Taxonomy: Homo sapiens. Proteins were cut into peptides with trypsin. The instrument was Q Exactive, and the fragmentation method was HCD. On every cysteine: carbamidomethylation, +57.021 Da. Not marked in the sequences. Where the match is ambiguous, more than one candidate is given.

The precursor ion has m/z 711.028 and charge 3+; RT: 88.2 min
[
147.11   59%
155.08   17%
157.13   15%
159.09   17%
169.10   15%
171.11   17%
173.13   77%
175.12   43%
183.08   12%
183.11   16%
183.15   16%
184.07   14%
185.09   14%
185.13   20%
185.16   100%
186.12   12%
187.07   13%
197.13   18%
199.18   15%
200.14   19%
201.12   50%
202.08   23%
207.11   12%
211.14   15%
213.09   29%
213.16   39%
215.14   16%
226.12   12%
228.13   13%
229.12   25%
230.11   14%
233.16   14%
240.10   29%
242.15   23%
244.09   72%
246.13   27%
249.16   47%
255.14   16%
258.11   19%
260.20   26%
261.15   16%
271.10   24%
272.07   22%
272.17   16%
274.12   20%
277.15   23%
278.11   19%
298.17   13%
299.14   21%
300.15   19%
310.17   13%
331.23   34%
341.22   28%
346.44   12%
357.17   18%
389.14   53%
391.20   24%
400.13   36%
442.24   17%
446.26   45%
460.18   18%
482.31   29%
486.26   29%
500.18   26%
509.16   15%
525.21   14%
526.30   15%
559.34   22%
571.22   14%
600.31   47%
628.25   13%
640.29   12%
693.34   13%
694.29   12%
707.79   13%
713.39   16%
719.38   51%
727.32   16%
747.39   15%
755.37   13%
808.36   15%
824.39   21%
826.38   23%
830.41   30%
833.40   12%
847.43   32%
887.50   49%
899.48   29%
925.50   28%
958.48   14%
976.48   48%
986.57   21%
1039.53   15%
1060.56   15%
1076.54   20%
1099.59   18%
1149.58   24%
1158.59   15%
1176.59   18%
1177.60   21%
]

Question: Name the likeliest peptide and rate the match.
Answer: VLQANNDSITVEQCLDALK - firm, 99%

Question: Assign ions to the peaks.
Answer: {"y1": 147.11, "a2": 185.16, "b2": 213.16, "y2": 260.20, "internal LDA": 300.15, "y3": 331.23, "b3": 341.22, "internal VEQ": 357.17, "y4": 446.26, "internal CLDA": 460.18, "b5": 526.30, "y5": 559.34, "y6": 719.38, "b7": 755.37, "b8-H2O": 824.39, "y7-NH3": 830.41, "y7": 847.43, "y8": 976.48, "y10-H2O": 1158.59, "y10": 1176.59, "y10 13C": 1177.60}

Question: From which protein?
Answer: Paraneoplastic antigen-like protein 5 (PNMA5, Q96PV4), residues 214 to 232.

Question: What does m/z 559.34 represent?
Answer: The ion y5 gives the peak at m/z 559.34; it corresponds to the last 5 residues (LDALK), charge 1+.

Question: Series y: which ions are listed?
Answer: y1, y2, y3, y4, y5, y6, y7, y8 and y10.